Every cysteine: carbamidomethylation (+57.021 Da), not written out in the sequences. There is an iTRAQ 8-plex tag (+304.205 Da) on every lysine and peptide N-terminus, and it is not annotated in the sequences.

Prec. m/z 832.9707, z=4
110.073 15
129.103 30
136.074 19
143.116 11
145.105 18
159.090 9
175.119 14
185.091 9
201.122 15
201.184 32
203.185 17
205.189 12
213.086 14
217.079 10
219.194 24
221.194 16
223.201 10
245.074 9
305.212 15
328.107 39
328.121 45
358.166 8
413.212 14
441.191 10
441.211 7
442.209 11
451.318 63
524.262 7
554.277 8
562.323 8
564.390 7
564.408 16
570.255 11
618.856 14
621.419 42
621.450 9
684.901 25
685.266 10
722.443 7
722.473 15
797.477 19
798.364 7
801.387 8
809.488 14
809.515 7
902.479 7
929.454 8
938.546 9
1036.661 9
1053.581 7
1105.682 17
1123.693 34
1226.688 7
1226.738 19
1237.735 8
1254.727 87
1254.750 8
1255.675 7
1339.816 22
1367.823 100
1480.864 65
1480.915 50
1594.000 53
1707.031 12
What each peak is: 451.318 is y1 +K, 564.408 is y2 +L, 621.419 is y3 +G, 722.473 is y4 +T, 809.515 is y5 +S, 938.546 is y6 +E, 1053.581 is y7 +D, 1036.661 is b4, 1123.693 is b5 +S, 1254.727 is b6 +M, 1367.823 is b7 +I, 1480.915 is b8 +I, 1594.000 is b9 +L, 1105.682 is b5-H2O, 618.856 is b6-H2O++, 1226.738 is a6, 185.091 is internal PD-CO, 201.122 is internal LS, 213.086 is internal PD, 685.266 is internal PDDIED, 305.212 is whole tag
Suggested sequence: GKELSMIILLPDDIEDESTGLK
Chance of being right: 99%
Modified residues: only the fixed ones
Monoisotopic mass: 3327.8615 Da
Intensity explained: 48%
Organism: Felis catus
Precursor neutral mass: 3327.854 Da
Order taken from the database: G1-L4, L10-E15

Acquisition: Organism of origin: Felis catus. The sample: time: 7 days post-infection. Proteolysis was carried out with trypsin. Acquisition was done on TripleTOF 5600.